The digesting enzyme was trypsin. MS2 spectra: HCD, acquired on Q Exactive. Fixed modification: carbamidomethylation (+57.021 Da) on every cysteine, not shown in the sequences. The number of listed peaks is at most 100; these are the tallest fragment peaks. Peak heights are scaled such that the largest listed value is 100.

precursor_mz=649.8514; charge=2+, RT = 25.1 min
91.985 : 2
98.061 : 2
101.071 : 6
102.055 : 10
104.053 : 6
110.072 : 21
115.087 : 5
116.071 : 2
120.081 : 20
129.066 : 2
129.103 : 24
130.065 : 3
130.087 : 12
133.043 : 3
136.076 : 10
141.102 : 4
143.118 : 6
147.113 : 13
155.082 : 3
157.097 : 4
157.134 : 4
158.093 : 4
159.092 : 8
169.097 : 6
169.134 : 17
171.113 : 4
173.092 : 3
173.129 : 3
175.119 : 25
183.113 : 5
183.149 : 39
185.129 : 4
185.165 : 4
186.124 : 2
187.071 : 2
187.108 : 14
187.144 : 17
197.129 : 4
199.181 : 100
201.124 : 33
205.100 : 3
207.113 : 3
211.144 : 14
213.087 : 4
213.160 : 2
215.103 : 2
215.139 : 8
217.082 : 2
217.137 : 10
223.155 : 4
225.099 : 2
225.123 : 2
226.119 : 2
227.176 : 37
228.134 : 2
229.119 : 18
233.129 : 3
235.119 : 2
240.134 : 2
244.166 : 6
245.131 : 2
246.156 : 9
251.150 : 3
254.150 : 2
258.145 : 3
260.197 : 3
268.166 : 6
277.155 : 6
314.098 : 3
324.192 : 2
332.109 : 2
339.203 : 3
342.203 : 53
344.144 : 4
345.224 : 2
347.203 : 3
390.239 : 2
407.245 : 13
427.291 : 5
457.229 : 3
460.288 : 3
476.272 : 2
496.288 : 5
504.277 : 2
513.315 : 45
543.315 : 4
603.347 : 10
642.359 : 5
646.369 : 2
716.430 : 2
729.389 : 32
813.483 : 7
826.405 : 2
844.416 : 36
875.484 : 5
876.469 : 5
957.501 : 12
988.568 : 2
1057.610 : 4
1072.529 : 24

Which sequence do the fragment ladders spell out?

The precursor, m/z 649.8514 with charge state 2+, has neutral mass 1297.688 Da.

y series, read from the C-terminus, starting from water plus a proton (19.018):
y1 175.119: +156.101 = R
y2 246.156: +71.037 = A
y3 345.224: +99.068 = V
y5 513.315: +168.091 = possibly A + P
y6 642.359: +129.044 = E
y7 729.389: +87.030 = S
y8 844.416: +115.027 = D
y9 957.501: +113.085 = L/I
y10 1072.529: +115.028 = D
Last y -> MH+ (whole peptide): 226.17 = a gap consistent with L/I + L/I

b series, reading in from the N-terminus, initial value a proton (1.007):
b2 227.176: +226.169 = a gap consistent with L/I + L/I
b3 342.203: +115.027 = D

So far the sequence reads <gap 226.169>DLDSE<gap 168.091>VAR, with masses in place of the unread parts. Mass does not tell L from I, so L stands for either.

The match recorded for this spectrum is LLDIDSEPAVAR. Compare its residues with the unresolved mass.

Gap 226.169 -> LL (226.168)
Gap 168.091 -> PA (168.090)
Calculated mass 1297.688 Da; observed 1297.688 Da.

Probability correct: 99%
Fragment ions:
mz,ion
175.119,y1
246.156,y2
345.224,y3
513.315,y5
642.359,y6
729.389,y7
844.416,y8
957.501,y9
1072.529,y10
227.176,b2
342.203,b3
158.093,y1-NH3
496.288,y5-NH3
826.405,y8-H2O
324.192,b3-H2O
199.181,a2
141.102,internal-PA-CO
143.118,internal-AV-CO
169.097,internal-PA
171.113,internal-AV
201.124,internal-LD-CO
217.082,internal-SE
229.119,internal-LD
268.166,internal-PAV
314.098,internal-DSE-H2O
332.109,internal-DSE
339.203,internal-PAVA
344.144,internal-DID
457.229,internal-LDID
102.055,immonium E